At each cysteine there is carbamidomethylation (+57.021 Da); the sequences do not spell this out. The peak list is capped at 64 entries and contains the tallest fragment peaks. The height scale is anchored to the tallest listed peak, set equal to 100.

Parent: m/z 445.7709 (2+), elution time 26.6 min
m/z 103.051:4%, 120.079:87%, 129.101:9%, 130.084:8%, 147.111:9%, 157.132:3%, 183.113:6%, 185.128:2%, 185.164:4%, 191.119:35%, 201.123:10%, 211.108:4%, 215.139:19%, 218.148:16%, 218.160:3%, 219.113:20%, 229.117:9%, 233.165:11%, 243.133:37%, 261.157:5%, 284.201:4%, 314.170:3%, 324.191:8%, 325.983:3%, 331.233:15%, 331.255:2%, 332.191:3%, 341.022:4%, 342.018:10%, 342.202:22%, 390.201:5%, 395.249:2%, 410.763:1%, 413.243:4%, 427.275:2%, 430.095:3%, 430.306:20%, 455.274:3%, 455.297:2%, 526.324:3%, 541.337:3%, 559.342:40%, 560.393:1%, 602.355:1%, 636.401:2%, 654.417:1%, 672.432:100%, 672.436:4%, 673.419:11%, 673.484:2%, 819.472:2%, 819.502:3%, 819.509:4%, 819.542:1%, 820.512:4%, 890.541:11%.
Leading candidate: AFLEVLAK
Certainty: 0.99
Could also be: none in contention
Modified residues: none | Bond coverage: 7 of 7 | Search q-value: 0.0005 | Species: Mus musculus
Annotated peaks:
* 147.111 = y1
* 218.148 = y2
* 331.233 = y3
* 430.306 = y4
* 559.342 = y5
* 672.432 = y6
* 819.502 = y7
* 219.113 = b2
* 332.191 = b3
* 129.101 = y1-18
* 130.084 = y1-17
* 201.123 = y2-17
* 541.337 = y5-18
* 654.417 = y6-18
* 191.119 = a2
* 157.132 = internal LA-28
* 185.128 = internal LA
* 211.108 = internal EV-18
* 215.139 = internal LE-28
* 229.117 = internal EV
* 233.165 = internal FL-28
* 243.133 = internal LE
* 261.157 = internal FL
* 324.191 = internal LEV-18
* 342.202 = internal LEV
* 390.201 = internal FLE
* 120.079 = Imm-F

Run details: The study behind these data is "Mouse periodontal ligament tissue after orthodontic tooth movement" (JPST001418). In terms of species, the sample is from Mus musculus. PFA-fixed, EDTA-decalcified cryosections, laser microdissection; SDS extraction, in-gel trypsin digestion; nanoLC C18 40-min gradient on TripleTOF 5600+, data-dependent acquisition, triplicate injections; Mascot search, spectral counting. Recorded for this sample: strain: C57BL/6J; material: periodontal ligament, distal side (tension); treatment: none (contralateral control molar); time: 14 days. Digestion was done with trypsin. For these measurements the instrument was TripleTOF 5600.